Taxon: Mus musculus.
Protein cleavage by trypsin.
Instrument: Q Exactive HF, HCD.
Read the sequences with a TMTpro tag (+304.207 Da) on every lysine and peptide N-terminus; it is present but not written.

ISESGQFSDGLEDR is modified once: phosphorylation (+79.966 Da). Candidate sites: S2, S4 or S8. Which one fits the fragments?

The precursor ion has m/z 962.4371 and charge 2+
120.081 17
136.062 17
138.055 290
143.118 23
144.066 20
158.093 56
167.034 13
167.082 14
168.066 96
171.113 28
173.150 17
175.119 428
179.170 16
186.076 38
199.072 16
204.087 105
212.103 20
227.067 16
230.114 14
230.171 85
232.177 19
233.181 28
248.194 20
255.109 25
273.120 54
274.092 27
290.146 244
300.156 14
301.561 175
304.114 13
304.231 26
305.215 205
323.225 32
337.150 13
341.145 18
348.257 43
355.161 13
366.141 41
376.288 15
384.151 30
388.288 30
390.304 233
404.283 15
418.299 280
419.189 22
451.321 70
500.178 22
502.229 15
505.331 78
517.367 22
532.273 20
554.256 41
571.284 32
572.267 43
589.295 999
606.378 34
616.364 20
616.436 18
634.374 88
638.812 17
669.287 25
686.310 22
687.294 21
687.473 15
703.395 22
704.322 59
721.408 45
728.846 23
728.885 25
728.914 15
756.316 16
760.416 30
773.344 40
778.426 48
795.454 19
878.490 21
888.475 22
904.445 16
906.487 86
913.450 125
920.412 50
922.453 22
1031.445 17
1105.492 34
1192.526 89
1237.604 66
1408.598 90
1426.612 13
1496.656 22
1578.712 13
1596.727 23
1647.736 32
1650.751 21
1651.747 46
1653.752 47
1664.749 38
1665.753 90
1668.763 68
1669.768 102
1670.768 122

The modification is placed on S8, which gives ISESGQFS[Phospho]DGLEDR. b4 at 721.408, b5 at 778.426 and b6 at 906.487 can be explained by S8 but not by S4. b2 at 505.331, b3 at 634.374 and b6 at 906.487: consistent with S8, not with S2.

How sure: 99%
Assignments:
589.295: y5
175.119: y1
418.299: b1
290.146: y2
390.304: a1
305.215: tag ion
913.450: p-H3PO4^2+
1408.598: y13-H3PO4
1192.526: y11-H3PO4
634.374: b3
906.487: b6
505.331: b2
1237.604: b9-H3PO4
704.322: y6
158.093: y1-NH3
273.120: y2-NH3
920.412: y8-H3PO4
778.426: b5
721.408: b4
572.267: y5-NH3
773.344: y7-H3PO4
1105.492: y10-H3PO4
606.378: a3
571.284: y5-H2O
760.416: b5-H2O
171.113: int(GL)
143.118: int(GL-CO)
703.395: b4-H2O
686.310: y6-H2O
419.189: y3
888.475: b6-H2O
878.490: a6
687.294: y6-NH3
532.273: y4
616.364: b3-H2O
120.081: imm F
300.156: int(GLE)
304.114: int(SES)